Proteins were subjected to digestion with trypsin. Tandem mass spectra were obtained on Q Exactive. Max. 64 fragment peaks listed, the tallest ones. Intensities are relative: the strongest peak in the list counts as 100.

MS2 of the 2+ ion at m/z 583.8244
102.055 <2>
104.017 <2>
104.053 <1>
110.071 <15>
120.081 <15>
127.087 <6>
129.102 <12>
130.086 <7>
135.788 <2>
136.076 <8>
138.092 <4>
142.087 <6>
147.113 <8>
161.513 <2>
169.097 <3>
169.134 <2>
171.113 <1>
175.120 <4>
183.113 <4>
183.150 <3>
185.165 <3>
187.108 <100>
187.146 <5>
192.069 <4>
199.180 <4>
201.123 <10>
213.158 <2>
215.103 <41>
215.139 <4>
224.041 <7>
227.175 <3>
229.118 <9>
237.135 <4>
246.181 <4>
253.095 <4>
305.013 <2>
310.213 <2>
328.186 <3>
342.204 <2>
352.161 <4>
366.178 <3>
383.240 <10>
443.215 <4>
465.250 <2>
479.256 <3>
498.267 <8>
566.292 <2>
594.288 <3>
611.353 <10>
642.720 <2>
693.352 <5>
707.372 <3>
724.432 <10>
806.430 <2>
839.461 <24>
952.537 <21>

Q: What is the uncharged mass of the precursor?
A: 1165.634 Da, obtained as 2 × (m/z − 1.00728).

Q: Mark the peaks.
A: 147.113: y1 +K, 246.181: y2 +V, 383.240: y3 +H, 498.267: y4 +D, 611.353: y5 +I, 724.432: y6 +L, 839.461: y7 +D, 952.537: y8 +L, 215.103: b2 +DV, 328.186: b3 +L, 443.215: b4 +D, 129.102: y1-H2O, 130.086: y1-NH3, 187.108: a2, 185.165: internal VL-CO, 199.180: internal LI-CO, 201.123: internal LD-CO, 213.158: internal VL, 227.175: internal LI, 229.118: internal LD, 237.135: internal HV, 253.095: internal DH, 342.204: internal LDL, 352.161: internal DHV, 366.178: internal IDH, 110.071: immonium H

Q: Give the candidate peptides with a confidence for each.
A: DVLDLIDHVK - firm, 99%

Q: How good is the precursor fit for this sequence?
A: Computed m/z 583.8244, giving 0.0 ppm error.